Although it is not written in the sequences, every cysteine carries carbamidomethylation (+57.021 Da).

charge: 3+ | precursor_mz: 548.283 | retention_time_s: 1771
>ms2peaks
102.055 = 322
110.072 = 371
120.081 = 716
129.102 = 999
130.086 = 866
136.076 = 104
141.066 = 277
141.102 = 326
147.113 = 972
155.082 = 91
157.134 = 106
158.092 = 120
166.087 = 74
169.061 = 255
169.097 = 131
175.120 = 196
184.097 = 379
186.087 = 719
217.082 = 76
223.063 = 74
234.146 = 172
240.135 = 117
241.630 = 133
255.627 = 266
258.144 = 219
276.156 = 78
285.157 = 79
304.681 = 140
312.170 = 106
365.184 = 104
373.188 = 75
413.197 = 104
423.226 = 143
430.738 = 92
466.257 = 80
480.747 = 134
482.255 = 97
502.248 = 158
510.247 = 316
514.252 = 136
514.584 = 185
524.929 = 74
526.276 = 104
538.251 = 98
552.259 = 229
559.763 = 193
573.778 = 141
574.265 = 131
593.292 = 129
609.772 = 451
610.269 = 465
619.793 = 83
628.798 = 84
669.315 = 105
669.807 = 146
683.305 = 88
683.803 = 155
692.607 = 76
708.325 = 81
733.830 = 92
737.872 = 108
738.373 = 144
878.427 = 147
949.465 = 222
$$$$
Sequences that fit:
- APGFAHLAGLDK(succ)MSK (0.90)
Modifications: succinylation on K12; Formula: C73H115N19O22S; Explained intensity: 44%; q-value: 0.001; Observed mass: 1641.827 Da; Order not shown by the fragments: A1-P2, G3-F4, A5-L7, G9-L10
Marked peaks: 147.113 [y1], 234.146 [y2], 365.184 [y3], 593.292 [y4], 708.325 [y5], 878.427 [y7], 949.465 [y8], 737.872 [y13²⁺], 169.097 [b2], 373.188 [b4], 129.102 [y1-H2O], 130.086 [y1-NH3], 141.102 [a2], 510.247 [internal PGFAH], 514.252 [internal GLDK(succ)], 110.072 [imm(H)], 120.081 [imm(F)], 738.373 [y13²⁺ isotope]

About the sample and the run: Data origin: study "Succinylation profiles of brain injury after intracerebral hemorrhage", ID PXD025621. The biological source of the sample is Mus musculus. Brain tissue lysed in urea buffer with nicotinamide and trichostatin A, trypsin-digested, succinyllysine peptides enriched with antibody beads, C18 ZipTip desalting; EASY-nLC 1200 reverse-phase gradient, Q Exactive HF(-X) data-dependent HCD, label-free quantification. Recorded for this sample: strain: C57BL/6; material: brain tissue; treatment: sham (saline injection); time: 3 days after surgery; extract: succinyllysine-enriched peptides. enzyme=trypsin. Instrument: Q Exactive HF (fragmentation by HCD).